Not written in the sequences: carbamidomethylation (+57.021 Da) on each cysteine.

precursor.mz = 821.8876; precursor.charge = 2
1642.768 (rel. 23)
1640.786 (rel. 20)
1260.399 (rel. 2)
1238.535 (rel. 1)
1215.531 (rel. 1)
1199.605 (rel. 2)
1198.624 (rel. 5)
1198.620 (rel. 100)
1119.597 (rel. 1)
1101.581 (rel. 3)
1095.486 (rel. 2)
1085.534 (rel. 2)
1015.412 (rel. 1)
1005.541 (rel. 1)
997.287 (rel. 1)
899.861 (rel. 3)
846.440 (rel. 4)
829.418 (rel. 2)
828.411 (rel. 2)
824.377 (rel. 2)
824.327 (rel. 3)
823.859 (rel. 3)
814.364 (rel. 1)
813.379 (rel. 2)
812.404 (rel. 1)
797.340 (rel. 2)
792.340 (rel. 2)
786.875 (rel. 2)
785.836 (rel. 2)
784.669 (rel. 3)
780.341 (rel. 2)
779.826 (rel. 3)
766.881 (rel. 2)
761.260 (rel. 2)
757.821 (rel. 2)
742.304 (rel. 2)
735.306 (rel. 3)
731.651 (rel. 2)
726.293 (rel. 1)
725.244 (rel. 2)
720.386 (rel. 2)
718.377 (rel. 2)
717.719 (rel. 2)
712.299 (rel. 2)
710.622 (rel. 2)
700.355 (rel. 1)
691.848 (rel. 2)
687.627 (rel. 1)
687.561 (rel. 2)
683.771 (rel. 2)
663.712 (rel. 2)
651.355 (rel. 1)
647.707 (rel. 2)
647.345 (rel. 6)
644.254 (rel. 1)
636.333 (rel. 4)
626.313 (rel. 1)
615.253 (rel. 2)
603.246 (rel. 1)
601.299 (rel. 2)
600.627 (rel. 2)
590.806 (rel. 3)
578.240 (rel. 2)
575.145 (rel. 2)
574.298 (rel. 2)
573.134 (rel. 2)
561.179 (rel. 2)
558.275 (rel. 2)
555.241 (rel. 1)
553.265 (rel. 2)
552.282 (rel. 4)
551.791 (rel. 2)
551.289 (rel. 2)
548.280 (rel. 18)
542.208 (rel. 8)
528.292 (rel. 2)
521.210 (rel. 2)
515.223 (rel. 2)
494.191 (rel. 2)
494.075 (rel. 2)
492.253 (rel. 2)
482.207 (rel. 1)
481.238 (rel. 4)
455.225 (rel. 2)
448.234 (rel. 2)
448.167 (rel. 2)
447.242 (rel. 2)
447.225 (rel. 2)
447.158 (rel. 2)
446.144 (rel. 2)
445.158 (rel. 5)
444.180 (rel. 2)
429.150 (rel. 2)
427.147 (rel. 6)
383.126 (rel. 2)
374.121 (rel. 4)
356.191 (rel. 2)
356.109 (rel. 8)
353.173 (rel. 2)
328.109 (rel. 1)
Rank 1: EDEAPPSAQAVTTGGGR (high, 99%)
Mods: none
Explained intensity: 56%
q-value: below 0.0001
Residues whose order the peaks leave open: E1-E3, P6-S7, T13-R17
Fragment matches: 1198.620 (y13) | 1642.768 (parent) | 548.280 (y6) | 542.208 (b5) | 356.109 (b3-H2O) | 427.147 (b4-H2O) | 647.345 (y7) | 445.158 (b4) | 374.121 (b3) | 552.282 (int. PPSAQA) | 846.440 (y9) | 481.238 (int. PPSAQ) | 1101.581 (y12) | 590.806 (y13-H2O 2+) | 447.225 (y5) | 551.791 (y12 2+ 13C) | 551.289 (y12 2+) | 797.340 (b8) | 813.379 (parent-NH3 2+) | 829.418 (y9-NH3) | 455.225 (int. PSAQA) | 1095.486 (b11) | 718.377 (y8) | 726.293 (b7)

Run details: The specimen is from Caulobacter vibrioides NA1000. Sample conditions: strain: NA1000; material: whole cells. Digestion of the proteins employed trypsin. The mass spectrometer used for acquisition was timsTOF Pro.